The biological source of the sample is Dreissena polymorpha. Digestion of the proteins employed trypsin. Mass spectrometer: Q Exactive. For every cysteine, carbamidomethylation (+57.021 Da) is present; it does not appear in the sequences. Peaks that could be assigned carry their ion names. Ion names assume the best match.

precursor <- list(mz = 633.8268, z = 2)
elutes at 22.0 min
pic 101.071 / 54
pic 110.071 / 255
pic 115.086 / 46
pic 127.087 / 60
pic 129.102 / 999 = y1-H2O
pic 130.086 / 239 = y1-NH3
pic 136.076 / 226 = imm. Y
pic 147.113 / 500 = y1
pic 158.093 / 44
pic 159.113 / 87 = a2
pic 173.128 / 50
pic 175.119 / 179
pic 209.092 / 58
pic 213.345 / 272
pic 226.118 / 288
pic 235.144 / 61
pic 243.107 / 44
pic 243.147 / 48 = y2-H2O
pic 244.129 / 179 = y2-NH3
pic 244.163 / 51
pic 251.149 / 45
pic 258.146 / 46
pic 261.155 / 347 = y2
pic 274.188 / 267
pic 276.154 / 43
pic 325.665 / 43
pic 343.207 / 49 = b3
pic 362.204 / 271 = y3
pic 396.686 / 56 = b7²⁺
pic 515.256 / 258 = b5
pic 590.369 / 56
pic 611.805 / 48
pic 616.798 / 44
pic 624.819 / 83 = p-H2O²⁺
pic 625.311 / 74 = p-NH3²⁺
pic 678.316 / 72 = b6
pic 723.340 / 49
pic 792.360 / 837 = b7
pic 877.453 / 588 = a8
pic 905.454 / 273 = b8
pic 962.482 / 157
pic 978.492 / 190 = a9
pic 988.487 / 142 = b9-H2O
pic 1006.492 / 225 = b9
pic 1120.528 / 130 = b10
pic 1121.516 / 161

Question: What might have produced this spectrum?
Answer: SVRGDYNITNK (prob. 0.99)

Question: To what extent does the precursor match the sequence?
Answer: A theoretical m/z of 633.8255 puts the error at +2.1 ppm.

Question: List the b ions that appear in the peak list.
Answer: b3, b5, b6, b7, b8, b9 and b10.

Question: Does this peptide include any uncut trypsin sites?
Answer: The missed-cleavage count is 1, with no cut after R3.